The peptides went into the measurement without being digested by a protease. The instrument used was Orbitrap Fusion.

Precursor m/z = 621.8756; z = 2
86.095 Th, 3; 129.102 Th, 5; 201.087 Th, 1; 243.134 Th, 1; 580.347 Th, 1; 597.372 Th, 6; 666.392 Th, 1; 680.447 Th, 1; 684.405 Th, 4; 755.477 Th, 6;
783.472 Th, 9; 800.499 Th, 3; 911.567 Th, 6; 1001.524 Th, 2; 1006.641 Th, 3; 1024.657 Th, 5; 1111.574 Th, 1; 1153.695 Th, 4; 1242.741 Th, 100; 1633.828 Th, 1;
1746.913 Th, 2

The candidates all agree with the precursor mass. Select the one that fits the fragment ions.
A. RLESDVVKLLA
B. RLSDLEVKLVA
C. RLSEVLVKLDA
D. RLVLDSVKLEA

Option D. The matched b and y ions number 1 for A, 1 for B, 1 for C and 6 for D.

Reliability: very high
Ion assignments:
* 86.095 = imm(L/I)
* 201.087 = y2-H2O
* 580.347 = b5-NH3
* 597.372 = b5
* 666.392 = b6-H2O
* 684.405 = b6
* 755.477 = a7
* 783.472 = b7
* 911.567 = b8
* 1006.641 = b9-H2O
* 1024.657 = b9
* 1153.695 = b10
* 1242.741 = precursor